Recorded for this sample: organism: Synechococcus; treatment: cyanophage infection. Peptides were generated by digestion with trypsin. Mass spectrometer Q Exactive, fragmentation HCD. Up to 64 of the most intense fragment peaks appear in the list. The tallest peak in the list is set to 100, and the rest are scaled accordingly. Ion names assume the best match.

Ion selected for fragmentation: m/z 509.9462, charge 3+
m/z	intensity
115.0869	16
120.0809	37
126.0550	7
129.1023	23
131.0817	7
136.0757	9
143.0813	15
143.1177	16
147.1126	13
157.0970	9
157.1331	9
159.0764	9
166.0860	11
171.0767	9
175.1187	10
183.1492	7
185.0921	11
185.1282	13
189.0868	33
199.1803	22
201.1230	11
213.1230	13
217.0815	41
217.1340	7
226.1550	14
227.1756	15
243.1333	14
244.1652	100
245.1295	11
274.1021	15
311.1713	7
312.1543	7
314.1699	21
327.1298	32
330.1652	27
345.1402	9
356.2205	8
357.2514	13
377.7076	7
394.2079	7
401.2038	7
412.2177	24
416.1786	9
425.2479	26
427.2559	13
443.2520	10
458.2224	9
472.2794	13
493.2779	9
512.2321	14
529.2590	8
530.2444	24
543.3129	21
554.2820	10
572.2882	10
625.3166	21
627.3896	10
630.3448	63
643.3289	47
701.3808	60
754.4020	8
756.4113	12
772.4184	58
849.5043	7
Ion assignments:
- y(2), 244.1652
- y(6), 630.3448
- y(7), 701.3808
- y(8), 772.4184
- b(6), 643.3289
- b(2), 217.0815
- a(2), 189.0868
- b(3), 330.1652
- y(1)-H2O, 129.1023
- int LI-CO, 199.1803
- int IEA, 314.1699
- b(6)-H2O, 625.3166
- y(5), 543.3129
- int AA-CO, 115.0869
- int LI, 227.1756
- int SAD, 274.1021
- int AA, 143.0813
- int EL, 243.1333
- y(2)-H2O, 226.1550
- y(3), 357.2514
- int LIEA, 427.2559
- y(4), 472.2794
- y(1), 147.1126
- int AI, 185.1282
- b(7), 756.4113
- b(5), 572.2882
- b(4), 443.2520
- b(5)-H2O, 554.2820
- int AS, 159.0764
- int ASAD, 345.1402
- int AI-CO, 157.1331
- y(8)-H2O, 754.4020
- int ELI, 356.2205
- b(3)-H2O, 312.1543
- int AS-CO, 131.0817
- y(8)-H2O++, 377.7076
Interpretation: SELIEAIAASADIPK
Est. probability: 99%
Runners-up: nothing close
PTMs: none | Mass error: -1.6 ppm | Bonds covered: 13 of 14 | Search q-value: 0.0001 | Measured neutral mass: 1526.817 Da | Residues the ladder does not order: S1-E2